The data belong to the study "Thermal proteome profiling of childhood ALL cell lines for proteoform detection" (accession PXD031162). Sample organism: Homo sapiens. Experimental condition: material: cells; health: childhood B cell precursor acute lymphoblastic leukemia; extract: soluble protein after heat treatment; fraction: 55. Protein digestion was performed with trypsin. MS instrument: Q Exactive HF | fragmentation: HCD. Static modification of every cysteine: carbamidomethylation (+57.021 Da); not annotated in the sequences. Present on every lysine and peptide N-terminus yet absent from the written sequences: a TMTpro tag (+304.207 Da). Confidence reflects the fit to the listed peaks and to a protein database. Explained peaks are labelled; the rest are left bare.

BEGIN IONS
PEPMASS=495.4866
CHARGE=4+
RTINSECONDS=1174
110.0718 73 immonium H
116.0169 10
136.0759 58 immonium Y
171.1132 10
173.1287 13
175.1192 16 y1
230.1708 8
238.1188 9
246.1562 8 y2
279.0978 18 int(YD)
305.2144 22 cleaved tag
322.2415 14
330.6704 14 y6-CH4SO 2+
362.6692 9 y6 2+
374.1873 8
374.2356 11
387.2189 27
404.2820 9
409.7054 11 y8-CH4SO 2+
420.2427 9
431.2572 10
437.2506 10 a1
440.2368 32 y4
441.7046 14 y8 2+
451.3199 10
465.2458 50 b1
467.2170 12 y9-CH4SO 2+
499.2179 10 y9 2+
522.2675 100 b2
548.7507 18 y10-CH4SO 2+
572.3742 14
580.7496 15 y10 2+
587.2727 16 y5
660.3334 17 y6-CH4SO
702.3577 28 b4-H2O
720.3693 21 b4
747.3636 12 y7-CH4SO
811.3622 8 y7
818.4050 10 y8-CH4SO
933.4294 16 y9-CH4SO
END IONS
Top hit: CGPTVYDASHM(ox)GHAR [99%]
Matched intensity: 79%
Backbone bonds with an ion: 12 of 14
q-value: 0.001
Taxon: Homo sapiens
Measured neutral mass: 1977.917 Da